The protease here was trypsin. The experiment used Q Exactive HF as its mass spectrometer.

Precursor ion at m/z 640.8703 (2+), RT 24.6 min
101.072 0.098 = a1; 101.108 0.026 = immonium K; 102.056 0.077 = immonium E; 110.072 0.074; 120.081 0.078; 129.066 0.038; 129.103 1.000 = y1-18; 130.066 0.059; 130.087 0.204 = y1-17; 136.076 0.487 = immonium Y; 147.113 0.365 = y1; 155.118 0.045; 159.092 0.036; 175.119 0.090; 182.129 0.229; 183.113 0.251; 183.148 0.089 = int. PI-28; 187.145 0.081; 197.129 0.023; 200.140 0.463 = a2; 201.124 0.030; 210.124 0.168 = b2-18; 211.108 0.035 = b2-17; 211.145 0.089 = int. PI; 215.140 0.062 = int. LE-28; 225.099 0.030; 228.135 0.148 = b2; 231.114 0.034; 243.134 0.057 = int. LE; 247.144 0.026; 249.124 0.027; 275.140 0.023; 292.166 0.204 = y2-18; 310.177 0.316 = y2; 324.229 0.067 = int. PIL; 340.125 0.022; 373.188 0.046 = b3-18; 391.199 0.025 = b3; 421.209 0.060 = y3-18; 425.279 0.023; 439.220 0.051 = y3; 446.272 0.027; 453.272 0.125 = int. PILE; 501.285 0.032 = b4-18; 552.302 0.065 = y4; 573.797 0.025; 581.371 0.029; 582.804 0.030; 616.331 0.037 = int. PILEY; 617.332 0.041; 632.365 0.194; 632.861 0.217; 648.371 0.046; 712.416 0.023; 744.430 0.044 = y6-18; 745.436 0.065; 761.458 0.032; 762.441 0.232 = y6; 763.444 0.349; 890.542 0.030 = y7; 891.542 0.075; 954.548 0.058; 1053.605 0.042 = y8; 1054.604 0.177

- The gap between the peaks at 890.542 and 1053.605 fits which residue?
  The gap comes to 163.063. The residue that fits is tyrosine (Y), residue mass 163.063.

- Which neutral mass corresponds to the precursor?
  1279.726 Da, i.e. (m/z − 1.00728) × 2.

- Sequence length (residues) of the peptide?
  10 residues in total.

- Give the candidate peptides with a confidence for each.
  QVYKPILEYK - confident

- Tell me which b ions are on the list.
  b2 and b3.

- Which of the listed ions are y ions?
  y1, y2, y3, y4, y6, y7 and y8.

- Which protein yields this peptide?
  Apolipophorins (Q9U943, Locusta migratoria), residues 1101 to 1110.

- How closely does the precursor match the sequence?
  From the calculated m/z, 640.8661, an error of +6.6 ppm follows.